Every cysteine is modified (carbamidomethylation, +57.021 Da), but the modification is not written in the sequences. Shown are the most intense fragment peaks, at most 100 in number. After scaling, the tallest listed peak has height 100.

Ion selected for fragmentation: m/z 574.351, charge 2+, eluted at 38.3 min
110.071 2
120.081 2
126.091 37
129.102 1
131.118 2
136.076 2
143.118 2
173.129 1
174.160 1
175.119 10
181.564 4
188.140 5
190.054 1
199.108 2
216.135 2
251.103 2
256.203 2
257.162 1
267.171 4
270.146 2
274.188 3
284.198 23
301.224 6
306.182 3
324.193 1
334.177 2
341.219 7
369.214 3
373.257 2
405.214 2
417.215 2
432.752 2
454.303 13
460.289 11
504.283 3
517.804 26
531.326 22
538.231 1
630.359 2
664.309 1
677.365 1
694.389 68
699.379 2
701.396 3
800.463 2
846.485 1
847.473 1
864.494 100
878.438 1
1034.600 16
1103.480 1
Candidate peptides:
1. IK[Acetyl]K[Acetyl]YASVVR: very likely
Modified residues: acetylation on K2 and acetylation on K3 | Chemical formula: C53H90N14O14 | Share of listed intensity explained: 88% | Bonds covered: 8 of 8 | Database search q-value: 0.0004 | From protein: Large ribosomal subunit protein uL3 (RPL3, P14126) | Taxon: Saccharomyces cerevisiae
Annotated peaks:
126.091 imm(K(ac)-NH3)
136.076 imm(Y)
143.118 imm(K(ac))
175.119 y1
256.203 a2
257.162 y2-NH3
267.171 b2-NH3
274.188 y2
284.198 b2
306.182 internal K[Acetyl]Y-CO
334.177 internal K[Acetyl]Y
341.219 internal K[Acetyl]K[Acetyl]
373.257 y3
405.214 internal K[Acetyl]YA
432.752 y7²⁺
454.303 b3
460.289 y4
504.283 internal K[Acetyl]K[Acetyl]Y
517.804 y8²⁺
531.326 y5
677.365 y6-NH3
694.389 y6
846.485 y7-H2O
847.473 y7-NH3
864.494 y7
1034.600 y8

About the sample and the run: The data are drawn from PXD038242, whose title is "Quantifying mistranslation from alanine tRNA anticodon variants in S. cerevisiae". Sample species: Saccharomyces cerevisiae. The study measures how much alanine is wrongly incorporated into yeast proteins when cells express one of 57 alanine tRNAs with altered anticodons. Each strain carries a single-copy plasmid with one tRNA variant under doxycycline induction, and the proteome is analysed by LC-MS/MS to detect substitutions of the codon-specified amino acid by alanine. Recorded for this sample: material: cells; medium: medium lacking leucine and uracil. Proteolysis was carried out with trypsin. The mass spectrometer used was Orbitrap Eclipse, with HCD as the fragmentation method.